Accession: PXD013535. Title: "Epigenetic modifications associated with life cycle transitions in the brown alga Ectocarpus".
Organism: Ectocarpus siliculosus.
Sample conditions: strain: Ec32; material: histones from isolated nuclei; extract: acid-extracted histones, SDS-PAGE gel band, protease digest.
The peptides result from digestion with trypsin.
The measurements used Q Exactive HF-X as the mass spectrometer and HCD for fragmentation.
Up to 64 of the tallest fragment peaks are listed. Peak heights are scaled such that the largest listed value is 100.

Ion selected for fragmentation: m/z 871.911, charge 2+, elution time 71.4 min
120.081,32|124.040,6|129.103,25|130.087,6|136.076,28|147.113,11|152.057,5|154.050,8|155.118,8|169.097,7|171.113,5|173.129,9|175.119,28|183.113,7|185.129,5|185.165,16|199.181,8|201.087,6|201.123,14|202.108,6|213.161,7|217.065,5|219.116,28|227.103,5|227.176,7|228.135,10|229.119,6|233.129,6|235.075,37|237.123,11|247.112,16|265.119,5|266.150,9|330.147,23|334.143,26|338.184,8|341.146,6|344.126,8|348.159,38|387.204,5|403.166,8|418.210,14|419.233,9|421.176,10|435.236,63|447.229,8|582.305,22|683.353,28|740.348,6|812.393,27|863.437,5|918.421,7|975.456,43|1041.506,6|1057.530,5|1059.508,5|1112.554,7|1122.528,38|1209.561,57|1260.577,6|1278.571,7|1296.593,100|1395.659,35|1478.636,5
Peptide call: ISM(ox)VSSFYETFPYR
Confidence: 99%
Modified residues: oxidation on M3; Molecular formula: C81H115N17O24S; Monoisotopic mass: 1741.8022 Da; Share of listed intensity explained: 74%; Bond coverage: 12 of 13; Protein: Serine hydroxymethyltransferase (SHMT2, D8LUA3); Neutral mass: 1741.807 Da; Residues whose order the peaks leave open: I1-S2
Annotated peaks:
120.081,32 immonium F|124.040,6 ?|129.103,25 ?|130.087,6 ?|136.076,28 immonium Y|147.113,11 ?|152.057,5 ?|154.050,8 ?|155.118,8 ?|169.097,7 ?|171.113,5 ?|173.129,9 a2|175.119,28 y1|183.113,7 b2-18|185.129,5 ?|185.165,16 ?|199.181,8 ?|201.087,6 ?|201.123,14 b2|202.108,6 ?|213.161,7 ?|217.065,5 SM(ox)-18 internal|219.116,28 M(ox)V-28 internal|227.103,5 ?|227.176,7 ?|228.135,10 ?|229.119,6 ?|233.129,6 ?|235.075,37 SM(ox) internal|237.123,11 ?|247.112,16 M(ox)V internal|265.119,5 ?|266.150,9 ?|330.147,23 b3-18|334.143,26 SM(ox)V internal|338.184,8 y2|341.146,6 ?|344.126,8 ?|348.159,38 b3|387.204,5 ?|403.166,8 ?|418.210,14 y3-17|419.233,9 a4|421.176,10 SM(ox)VS internal|435.236,63 y3|447.229,8 b4|582.305,22 y4|683.353,28 y5|740.348,6 ?|812.393,27 y6|863.437,5 ?|918.421,7 ?|975.456,43 y7|1041.506,6 ?|1057.530,5 ?|1059.508,5 ?|1112.554,7 ?|1122.528,38 y8|1209.561,57 y9|1260.577,6 ?|1278.571,7 y10-18|1296.593,100 y10|1395.659,35 y11|1478.636,5 ?